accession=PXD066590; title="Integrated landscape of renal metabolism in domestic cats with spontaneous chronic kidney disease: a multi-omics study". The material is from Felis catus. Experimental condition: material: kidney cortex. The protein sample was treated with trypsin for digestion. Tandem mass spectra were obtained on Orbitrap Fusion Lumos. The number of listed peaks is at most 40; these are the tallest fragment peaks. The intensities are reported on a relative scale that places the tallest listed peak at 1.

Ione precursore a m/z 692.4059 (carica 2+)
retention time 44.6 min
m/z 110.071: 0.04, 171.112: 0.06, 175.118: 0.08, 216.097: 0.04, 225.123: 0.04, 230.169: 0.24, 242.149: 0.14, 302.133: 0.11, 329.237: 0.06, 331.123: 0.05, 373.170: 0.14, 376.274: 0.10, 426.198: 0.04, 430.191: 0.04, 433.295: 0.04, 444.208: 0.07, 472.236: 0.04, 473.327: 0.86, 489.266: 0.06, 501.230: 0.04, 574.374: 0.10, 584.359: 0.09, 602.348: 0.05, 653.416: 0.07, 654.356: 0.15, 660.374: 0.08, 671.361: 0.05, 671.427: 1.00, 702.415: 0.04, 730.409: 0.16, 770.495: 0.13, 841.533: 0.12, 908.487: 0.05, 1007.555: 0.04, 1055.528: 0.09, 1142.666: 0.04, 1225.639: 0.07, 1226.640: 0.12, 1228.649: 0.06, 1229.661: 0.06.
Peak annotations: 671.427 -> y4, 473.327 -> y2, 230.169 -> intact tag, 242.149 -> b2, 373.170 -> SDVA internal, 770.495 -> y5, 841.533 -> y6, 302.133 -> SDV internal, 574.374 -> y3, 376.274 -> y1, 444.208 -> b4, 653.416 -> y4-H2O, 171.112 -> VA internal, 331.123 -> QSD internal, 426.198 -> b4-H2O, 1142.666 -> y9, 225.123 -> b2-NH3, 430.191 -> QSDV internal, 216.097 -> QS internal
Likeliest peptide: LQSDVAVPTPK[TMT6plex] (99%)
Mods: a TMT 6/10/11-plex tag on K11 | Molecular formula: C59[13C]4H107N14[15N]O19 | Precursor mass error: +0.0 ppm | Cleavages seen: 8 of 10 | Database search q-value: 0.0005 | Protein match: Enoyl reductase (ER) domain-containing protein (CRYZ, A0ABI7XTE9) | Protein positions: 45-55 | Taxon: Felis catus | Precursor neutral mass: 1382.797 Da | Order taken from the database: L1-Q2, S3-D4